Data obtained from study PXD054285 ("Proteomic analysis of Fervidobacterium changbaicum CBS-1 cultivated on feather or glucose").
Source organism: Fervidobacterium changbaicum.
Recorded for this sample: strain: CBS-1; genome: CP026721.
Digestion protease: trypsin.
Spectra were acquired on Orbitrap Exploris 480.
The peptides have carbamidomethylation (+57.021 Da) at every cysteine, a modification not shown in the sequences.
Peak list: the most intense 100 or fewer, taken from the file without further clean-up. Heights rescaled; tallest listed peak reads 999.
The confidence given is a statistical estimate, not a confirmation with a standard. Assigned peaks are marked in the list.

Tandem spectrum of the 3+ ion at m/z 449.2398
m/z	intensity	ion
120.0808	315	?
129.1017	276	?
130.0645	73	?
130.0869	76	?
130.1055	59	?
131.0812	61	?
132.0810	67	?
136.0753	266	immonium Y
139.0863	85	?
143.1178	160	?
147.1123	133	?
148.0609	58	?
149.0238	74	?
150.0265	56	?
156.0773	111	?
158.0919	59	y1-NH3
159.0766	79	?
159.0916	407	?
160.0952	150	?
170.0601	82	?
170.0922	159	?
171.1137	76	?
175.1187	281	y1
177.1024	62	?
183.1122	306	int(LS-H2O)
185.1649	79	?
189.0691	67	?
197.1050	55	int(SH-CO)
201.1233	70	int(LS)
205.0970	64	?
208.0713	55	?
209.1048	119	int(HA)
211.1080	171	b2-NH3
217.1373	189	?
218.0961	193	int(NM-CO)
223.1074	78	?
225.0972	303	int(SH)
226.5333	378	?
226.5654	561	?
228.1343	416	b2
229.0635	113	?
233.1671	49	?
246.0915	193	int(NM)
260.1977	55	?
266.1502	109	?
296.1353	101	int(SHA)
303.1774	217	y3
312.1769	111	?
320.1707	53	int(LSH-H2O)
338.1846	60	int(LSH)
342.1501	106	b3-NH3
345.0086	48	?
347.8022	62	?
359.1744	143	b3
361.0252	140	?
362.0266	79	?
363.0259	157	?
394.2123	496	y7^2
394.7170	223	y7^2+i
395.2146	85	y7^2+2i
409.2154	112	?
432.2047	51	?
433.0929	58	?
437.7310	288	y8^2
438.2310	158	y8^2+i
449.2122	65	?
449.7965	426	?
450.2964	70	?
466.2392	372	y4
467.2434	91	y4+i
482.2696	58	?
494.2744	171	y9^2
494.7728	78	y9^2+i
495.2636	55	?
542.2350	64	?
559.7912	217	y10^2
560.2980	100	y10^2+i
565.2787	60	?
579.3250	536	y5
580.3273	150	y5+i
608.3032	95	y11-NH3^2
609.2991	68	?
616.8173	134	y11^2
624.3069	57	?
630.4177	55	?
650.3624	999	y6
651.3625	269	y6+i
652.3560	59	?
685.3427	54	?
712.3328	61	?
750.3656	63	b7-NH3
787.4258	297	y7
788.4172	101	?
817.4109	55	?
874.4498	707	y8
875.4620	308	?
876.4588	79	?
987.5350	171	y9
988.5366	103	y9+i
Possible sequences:
- LNMLSHALYAGR	high, 99%
Calculated monoisotopic mass: 1344.6972 Da | Error: +0.2 ppm | Matched intensity: 56% | Protein: Diguanylate cyclase (CBS1_02115, A0ABX5QQ98) | Residues: 779-790 | Protein's organism: Fervidobacterium changbaicum